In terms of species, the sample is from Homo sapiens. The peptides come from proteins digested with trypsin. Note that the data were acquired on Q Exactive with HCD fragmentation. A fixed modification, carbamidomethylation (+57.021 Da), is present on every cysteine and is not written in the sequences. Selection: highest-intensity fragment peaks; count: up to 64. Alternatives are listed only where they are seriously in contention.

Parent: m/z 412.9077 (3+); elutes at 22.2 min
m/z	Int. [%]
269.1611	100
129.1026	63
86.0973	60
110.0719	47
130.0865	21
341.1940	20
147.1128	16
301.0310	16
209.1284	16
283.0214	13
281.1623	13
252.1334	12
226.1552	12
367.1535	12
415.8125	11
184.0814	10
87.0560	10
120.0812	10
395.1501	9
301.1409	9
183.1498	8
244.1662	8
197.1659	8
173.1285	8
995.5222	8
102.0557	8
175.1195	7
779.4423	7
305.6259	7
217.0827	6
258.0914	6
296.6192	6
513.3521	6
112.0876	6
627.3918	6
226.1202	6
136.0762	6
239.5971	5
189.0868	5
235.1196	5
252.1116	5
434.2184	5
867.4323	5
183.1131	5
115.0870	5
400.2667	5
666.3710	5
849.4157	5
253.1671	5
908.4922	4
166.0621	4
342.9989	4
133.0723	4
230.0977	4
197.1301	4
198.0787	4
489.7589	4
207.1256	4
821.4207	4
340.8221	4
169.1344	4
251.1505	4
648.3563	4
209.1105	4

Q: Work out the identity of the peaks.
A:
- immonium L/I, 86.10
- immonium E, 102.06
- immonium H, 110.07
- immonium R-NH3, 112.09
- y1-H2O, 129.10
- y1-NH3, 130.09
- y1, 147.11
- y4++, 269.16
- y8-NH3++, 489.76
- y5-H2O, 648.36
- y5, 666.37
- y6, 779.44
- y7, 908.49
- y8, 995.52

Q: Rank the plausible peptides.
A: KLSELERPHK
Confidence: 0.98

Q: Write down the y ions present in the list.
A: y1, y4, y5, y6, y7 and y8.

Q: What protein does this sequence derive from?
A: Elongin-A (ELOA, Q14241), residues 135 to 144.

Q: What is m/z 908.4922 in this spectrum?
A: m/z 908.4922 represents y7, namely the last 7 residues (ELERPHK), charge 1+.